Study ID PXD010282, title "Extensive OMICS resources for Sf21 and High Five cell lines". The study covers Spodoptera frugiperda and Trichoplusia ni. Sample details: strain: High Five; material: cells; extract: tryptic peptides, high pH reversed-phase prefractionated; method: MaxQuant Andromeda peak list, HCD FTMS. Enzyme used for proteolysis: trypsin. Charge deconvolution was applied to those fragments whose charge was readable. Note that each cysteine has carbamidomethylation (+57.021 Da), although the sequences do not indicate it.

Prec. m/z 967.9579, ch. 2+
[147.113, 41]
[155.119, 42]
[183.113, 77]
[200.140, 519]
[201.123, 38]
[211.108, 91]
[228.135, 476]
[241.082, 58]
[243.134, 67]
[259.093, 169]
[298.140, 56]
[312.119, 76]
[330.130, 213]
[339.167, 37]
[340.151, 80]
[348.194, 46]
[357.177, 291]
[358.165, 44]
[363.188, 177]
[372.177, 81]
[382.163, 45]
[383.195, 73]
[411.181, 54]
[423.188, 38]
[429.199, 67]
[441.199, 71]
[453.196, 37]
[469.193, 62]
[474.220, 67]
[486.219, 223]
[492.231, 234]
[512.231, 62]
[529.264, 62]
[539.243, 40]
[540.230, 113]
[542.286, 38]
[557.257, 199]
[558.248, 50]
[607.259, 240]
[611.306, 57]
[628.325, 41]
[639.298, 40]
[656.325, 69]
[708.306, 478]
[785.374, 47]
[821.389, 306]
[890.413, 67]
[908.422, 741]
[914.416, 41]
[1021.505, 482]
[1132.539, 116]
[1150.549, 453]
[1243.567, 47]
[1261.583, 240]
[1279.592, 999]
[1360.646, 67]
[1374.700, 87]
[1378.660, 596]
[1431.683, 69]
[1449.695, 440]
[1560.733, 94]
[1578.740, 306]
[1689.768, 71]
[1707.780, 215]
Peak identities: y1 +K = 147.113, y3 +SE = 363.188, y4 +E = 492.231, y5 +D = 607.259, y6 +T = 708.306, y7 +L = 821.389, y8 +S = 908.422, y9 +L = 1021.505, y10 +E = 1150.549, y11 +E = 1279.592, y12 +V = 1378.660, y13 +A = 1449.695, y14 +E = 1578.740, y15 +E = 1707.780, b2 +NL = 228.135, b3 +E = 357.177, b4 +E = 486.219, b5 +A = 557.257, b6 +V = 656.325, b7 +E = 785.374, b8 +E = 914.416, y4-H2O = 474.220, y8-H2O = 890.413, y10-H2O = 1132.539, y11-H2O = 1261.583, y12-H2O = 1360.646, y13-H2O = 1431.683, y14-H2O = 1560.733, y15-H2O = 1689.768, b2-NH3 = 211.108, b3-H2O = 339.167, b3-NH3 = 340.151, b4-NH3 = 469.193, b5-H2O = 539.243, b5-NH3 = 540.230, b6-NH3 = 639.298, a2 = 200.140, a5 = 529.264, int(LS-H2O) = 183.113, int(LS) = 201.123, int(EE-H2O) = 241.082, int(LE) = 243.134, int(EE) = 259.093, int(EEA-H2O) = 312.119, int(EEA) = 330.130, int(LEE) = 372.177, int(EEAV) = 429.199
Best match: NLEEAVEELSLTDESEK
Confidence: firm
Alternative assignments: none close
Modified residues: none; Formula: C80H131N19O36; Precursor error: +0.4 ppm; Share of listed intensity explained: 92%; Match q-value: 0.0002; Measured neutral mass: 1933.901 Da